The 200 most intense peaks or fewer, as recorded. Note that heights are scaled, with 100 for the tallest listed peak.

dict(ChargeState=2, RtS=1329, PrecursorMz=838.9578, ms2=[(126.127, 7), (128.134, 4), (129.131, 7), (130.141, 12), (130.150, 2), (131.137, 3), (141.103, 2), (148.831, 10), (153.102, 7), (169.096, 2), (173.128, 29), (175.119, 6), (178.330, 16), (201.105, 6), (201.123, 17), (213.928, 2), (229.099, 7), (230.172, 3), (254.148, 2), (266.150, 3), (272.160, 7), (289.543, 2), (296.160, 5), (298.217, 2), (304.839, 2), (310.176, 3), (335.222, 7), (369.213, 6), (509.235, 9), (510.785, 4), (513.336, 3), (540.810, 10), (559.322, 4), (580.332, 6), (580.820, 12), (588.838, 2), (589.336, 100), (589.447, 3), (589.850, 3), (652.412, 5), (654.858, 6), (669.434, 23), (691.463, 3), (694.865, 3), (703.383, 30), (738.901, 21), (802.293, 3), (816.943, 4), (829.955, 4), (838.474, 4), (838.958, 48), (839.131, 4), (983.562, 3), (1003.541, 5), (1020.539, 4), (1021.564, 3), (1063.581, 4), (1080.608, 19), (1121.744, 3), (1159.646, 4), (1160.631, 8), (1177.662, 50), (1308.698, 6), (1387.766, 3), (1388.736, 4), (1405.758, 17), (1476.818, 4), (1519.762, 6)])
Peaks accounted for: 126.127 reporter ion | 128.134 reporter ion | 129.131 reporter ion | 130.141 reporter ion | 131.137 reporter ion | 141.103 int AP-CO | 169.096 int AP | 173.128 a2 | 175.119 y1 | 201.105 int PM-CO | 201.123 b2 | 229.099 int PM | 230.172 tag ion | 254.148 b3-H2O | 266.150 int PPA | 272.160 b3 | 369.213 b4 | 509.235 int PPAQD | 540.810 y7++ | 580.332 y8-H2O++ | 580.820 y8-NH3++ | 589.336 y8++ | 652.412 y3-NH3 | 654.858 y9++ | 669.434 y3 | 694.865 y10-NH3++ | 703.383 y10++ | 738.901 y11++ | 829.955 p-H2O++ | 838.958 p++ | 983.562 y6 | 1063.581 y7-NH3 | 1080.608 y7 | 1159.646 y8-H2O | 1160.631 y8-NH3 | 1177.662 y8 | 1308.698 y9 | 1388.736 y10-NH3 | 1405.758 y10
Top candidate: TVAPMPPAQDHK(tmt)R - 0.99
PTMs: a TMT 6/10/11-plex tag on K12
Error: -1.2 ppm
Intensity explained: 81%
Bonds covered: 8 of 12
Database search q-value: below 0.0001
Protein match: Trifunctional purine biosynthetic protein adenosine-3 (GART, P22102)
Position in protein: 208-220
Protein's organism: Homo sapiens
Precursor neutral mass: 1675.901 Da
Residues whose order the peaks leave open: T1-V2, A8-D10, H11-K12

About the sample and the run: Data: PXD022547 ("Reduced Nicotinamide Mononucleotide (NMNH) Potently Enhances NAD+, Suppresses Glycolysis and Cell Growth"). The analysed material came from Homo sapiens. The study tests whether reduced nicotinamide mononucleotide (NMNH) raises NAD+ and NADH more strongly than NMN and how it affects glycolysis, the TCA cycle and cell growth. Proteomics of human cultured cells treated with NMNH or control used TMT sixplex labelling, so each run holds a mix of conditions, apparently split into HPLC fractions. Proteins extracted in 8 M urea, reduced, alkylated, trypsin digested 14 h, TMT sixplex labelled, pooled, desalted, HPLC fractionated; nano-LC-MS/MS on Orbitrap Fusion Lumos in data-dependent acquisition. The sample: material: cultured cells. The digestion used trypsin. Mass spectrometer Orbitrap Fusion Lumos, fragmentation HCD.